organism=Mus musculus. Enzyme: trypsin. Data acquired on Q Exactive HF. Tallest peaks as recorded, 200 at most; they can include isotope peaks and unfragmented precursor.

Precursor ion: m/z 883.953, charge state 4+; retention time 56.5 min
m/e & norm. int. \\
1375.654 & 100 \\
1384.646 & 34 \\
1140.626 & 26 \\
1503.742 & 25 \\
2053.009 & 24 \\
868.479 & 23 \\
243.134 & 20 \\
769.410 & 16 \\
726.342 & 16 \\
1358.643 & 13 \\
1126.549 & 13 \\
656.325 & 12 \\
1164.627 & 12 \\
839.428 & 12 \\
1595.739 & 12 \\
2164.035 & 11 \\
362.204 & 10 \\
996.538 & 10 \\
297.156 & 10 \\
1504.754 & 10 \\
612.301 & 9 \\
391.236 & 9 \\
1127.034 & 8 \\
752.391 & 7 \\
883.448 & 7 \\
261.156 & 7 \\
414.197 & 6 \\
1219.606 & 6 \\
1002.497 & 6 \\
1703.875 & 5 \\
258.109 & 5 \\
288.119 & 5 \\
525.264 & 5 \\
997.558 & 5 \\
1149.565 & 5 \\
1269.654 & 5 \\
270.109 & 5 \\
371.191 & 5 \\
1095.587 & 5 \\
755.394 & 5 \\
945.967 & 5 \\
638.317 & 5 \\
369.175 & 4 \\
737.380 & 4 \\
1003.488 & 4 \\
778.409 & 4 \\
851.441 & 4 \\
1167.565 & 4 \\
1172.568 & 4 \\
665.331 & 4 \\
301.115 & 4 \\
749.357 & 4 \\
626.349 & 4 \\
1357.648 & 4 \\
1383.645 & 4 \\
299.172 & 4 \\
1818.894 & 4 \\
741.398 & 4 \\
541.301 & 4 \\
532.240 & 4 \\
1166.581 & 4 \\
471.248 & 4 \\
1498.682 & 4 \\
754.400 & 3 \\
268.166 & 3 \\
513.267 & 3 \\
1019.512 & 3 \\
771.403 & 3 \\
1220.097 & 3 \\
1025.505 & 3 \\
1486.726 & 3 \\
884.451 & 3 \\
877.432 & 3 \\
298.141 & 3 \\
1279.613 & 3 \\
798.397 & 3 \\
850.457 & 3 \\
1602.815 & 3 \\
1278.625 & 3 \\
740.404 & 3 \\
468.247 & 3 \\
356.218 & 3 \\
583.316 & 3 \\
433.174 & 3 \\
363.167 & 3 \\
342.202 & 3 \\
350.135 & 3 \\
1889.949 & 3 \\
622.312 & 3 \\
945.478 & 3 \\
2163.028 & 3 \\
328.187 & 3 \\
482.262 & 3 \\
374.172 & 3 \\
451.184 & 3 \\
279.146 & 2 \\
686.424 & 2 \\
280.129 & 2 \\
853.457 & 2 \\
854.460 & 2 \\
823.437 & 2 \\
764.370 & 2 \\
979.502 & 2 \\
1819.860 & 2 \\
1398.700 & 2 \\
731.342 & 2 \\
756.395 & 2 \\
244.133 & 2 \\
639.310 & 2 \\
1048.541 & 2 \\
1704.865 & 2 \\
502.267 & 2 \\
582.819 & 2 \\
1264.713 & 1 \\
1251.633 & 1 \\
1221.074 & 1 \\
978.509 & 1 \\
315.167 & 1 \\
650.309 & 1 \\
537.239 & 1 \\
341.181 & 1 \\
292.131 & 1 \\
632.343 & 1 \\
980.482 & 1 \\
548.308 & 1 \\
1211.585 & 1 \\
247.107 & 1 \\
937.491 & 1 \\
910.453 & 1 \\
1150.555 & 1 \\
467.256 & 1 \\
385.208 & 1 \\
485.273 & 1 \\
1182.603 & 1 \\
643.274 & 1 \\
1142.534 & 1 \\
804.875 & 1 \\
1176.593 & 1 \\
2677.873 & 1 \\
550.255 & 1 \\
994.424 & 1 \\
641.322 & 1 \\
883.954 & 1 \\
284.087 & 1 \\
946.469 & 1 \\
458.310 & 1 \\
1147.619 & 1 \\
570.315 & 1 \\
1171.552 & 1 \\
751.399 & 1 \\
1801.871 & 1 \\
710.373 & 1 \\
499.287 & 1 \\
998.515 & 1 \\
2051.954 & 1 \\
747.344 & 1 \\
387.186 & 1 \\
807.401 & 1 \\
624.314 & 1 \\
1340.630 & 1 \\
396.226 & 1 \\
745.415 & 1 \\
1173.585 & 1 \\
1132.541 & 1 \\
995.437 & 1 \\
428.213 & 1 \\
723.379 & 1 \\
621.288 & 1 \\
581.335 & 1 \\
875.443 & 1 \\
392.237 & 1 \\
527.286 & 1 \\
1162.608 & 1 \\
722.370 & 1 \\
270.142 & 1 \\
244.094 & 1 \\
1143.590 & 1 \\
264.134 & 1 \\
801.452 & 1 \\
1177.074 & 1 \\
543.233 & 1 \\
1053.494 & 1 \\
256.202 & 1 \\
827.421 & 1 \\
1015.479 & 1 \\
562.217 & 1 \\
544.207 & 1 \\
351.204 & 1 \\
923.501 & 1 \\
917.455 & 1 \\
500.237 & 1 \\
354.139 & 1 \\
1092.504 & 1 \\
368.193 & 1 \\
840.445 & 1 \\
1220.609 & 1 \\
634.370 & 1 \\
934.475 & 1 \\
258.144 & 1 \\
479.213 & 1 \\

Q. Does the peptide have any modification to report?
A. Negative.

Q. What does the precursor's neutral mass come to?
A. The calculation (m/z − 1.00728) × 4 returns 3531.783 Da.

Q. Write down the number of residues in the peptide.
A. Number of residues: 31.

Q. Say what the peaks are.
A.
243.13,b2
244.09,int. QD
244.13,y2-NH3
258.14,int. SVA
261.16,y2
264.13,int. QY-CO
270.11,int. ADT-H2O
288.12,int. ADT
292.13,int. QY
297.16,int. QVS-H2O
298.14,y5-NH3(2+)
299.17,int. IGQ
301.12,int. GQD
315.17,int. QVS
328.19,int. DLV
350.14,int. YAD
356.22,b3
362.20,y3
363.17,int. AQY
374.17,int. PEF
387.19,int. ADTV
414.20,int. IGQD
428.21,int. EIGQ
451.18,int. YADT
502.27,int. KPEF
525.26,y4
537.24,int. PEFY
541.30,b5
612.30,y5
638.32,b6-H2O
656.33,b6
726.34,y6
751.40,b7-H2O
752.39,y12(2+)
769.41,b7
839.43,y7
850.46,b8-H2O
851.44,b8-NH3
868.48,b8
883.95,precursor(4+)
945.48,y16(2+)
979.50,b9-NH3
996.54,b9
1002.50,y8
1126.55,y19(2+)
1132.54,y9-NH3
1149.57,y9
1164.63,b11-H2O
1167.57,y20-NH3(2+)
1219.61,y21(2+)
1220.10,y21(2+)+i
1220.61,y21(2+)+2i
1357.65,y11-H2O
1358.64,y11-NH3
1375.65,y11
1486.73,y12-NH3
1503.74,y12
1504.75,y12+i
1602.82,y13
1703.88,y14
1704.87,y14+i
1801.87,y15-NH3
1818.89,y15
1889.95,y16
2053.01,y17
2163.03,y18-H2O
2164.04,y18-NH3

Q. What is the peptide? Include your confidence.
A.
1. LEIGQDLVQVSVAQYADTVKPEFYLNSYTNK (confidence 99%)

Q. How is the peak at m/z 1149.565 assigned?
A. The peak at m/z 1149.565 is y9: the last 9 residues (FYLNSYTNK), charge 1+.

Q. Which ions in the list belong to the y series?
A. y2, y3, y4, y5, y6, y7, y8, y9, y11, y12, y13, y14, y15, y16, y17, y19 and y21.

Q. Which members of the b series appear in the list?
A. b2, b3, b5, b6, b7, b8 and b9.